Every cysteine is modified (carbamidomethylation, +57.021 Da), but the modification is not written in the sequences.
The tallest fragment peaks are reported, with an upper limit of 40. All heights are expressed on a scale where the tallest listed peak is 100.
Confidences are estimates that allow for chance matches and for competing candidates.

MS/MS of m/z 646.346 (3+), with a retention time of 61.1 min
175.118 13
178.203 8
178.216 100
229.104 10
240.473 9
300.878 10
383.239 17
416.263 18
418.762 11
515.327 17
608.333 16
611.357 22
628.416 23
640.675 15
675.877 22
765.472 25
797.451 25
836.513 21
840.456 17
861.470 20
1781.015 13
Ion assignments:
y1 175.118
y7 2+ 383.239
y4 416.263
y8 2+ 418.762
y5 515.327
y16 3+ 608.333
y12 2+ 611.357
y6 628.416
prec-NH3 3+ 640.675
y13 2+ 675.877
y7 765.472
y8 836.513
y15 2+ 861.470
Assignment: NTEK[GG]ENATVAHLVGALR
Reliability: 0.99
Modifications: a diglycine remnant of ubiquitin on K4
Molecular formula: C81H137N27O28
Monoisotopic mass: 1936.0126 Da
Organism: Homo sapiens
Observed mass: 1936.016 Da

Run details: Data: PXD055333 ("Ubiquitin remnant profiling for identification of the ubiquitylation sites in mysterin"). Sample organism: Homo sapiens. Sample conditions: strain: HEK293T; material: cells; genotype: mysterin RING finger mutant (H4014N) overexpression; extract: K-ε-GG ubiquitin remnant peptide enrichment. The digest was prepared with trypsin. Spectra were recorded on Orbitrap Fusion Lumos using HCD fragmentation.